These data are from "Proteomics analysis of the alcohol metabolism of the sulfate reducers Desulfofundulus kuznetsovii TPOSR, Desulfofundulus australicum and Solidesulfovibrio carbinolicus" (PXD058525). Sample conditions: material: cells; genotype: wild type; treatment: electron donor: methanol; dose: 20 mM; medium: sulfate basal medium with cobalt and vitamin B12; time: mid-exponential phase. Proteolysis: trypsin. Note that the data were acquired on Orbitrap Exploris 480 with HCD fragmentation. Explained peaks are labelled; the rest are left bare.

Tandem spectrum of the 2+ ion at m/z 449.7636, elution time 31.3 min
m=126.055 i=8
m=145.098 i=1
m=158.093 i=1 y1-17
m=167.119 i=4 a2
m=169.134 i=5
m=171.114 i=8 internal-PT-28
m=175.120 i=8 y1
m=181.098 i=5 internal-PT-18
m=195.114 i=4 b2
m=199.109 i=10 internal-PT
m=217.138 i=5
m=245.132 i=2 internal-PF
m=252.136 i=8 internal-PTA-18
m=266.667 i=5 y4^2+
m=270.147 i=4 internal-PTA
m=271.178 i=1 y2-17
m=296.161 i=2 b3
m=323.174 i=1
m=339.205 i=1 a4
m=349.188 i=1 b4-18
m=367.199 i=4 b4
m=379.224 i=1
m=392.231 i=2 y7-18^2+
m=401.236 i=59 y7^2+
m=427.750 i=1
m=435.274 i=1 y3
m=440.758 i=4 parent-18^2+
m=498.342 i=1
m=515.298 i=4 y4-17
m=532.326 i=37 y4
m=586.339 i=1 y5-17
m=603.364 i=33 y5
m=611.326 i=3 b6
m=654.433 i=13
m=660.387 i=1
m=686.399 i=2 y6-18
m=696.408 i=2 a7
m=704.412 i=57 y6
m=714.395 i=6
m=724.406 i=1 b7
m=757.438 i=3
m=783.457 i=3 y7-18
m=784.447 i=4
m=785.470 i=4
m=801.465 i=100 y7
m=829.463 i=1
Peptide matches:
1. PPTAPFLR (prob. 99%)
Elemental formula: C43H67N11O10
Precursor error: +6.0 ppm
Cleavages seen: 7 of 7
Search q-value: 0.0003
Protein: 4Fe-4S ferredoxin (C3Y92_15350, A0A4P6HQR9)
Position in protein: 128-135
Cleavage: one end was not made by the enzyme
Order not fixed by the main ion series: none